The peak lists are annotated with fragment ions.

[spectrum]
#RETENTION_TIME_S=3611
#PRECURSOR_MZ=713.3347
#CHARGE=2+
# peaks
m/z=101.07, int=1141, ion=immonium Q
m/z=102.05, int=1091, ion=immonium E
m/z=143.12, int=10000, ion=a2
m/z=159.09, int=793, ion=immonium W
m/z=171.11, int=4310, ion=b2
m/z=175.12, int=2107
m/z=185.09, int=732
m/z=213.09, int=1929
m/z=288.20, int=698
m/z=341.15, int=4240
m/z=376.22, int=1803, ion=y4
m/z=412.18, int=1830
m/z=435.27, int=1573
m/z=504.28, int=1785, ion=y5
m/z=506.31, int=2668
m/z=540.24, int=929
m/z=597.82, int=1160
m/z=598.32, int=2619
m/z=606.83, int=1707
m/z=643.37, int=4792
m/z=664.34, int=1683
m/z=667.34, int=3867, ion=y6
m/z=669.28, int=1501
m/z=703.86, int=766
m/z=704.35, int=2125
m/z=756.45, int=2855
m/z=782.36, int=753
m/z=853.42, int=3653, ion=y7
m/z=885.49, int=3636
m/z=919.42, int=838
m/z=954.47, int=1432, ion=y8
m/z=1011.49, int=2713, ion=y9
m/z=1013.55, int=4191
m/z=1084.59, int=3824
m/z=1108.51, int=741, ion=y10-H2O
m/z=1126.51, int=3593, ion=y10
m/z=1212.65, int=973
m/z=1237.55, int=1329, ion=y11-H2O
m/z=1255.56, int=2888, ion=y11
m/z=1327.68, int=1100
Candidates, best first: {"GIEDGTWYQGTAK": "confident, 99%"}
Modifications: none
Molecular formula: C63H92N16O22
Theoretical neutral mass: 1424.6572 Da
Mass error: -1.7 ppm
Explained intensity: 45%
Bonds covered: 8 of 12
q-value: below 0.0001
Precursor neutral mass: 1424.655 Da

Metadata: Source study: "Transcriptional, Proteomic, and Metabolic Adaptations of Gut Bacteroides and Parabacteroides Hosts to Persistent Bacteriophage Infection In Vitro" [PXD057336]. Digestion of the proteins employed trypsin. Tandem mass spectra were obtained on Orbitrap Exploris 480 by means of HCD fragmentation.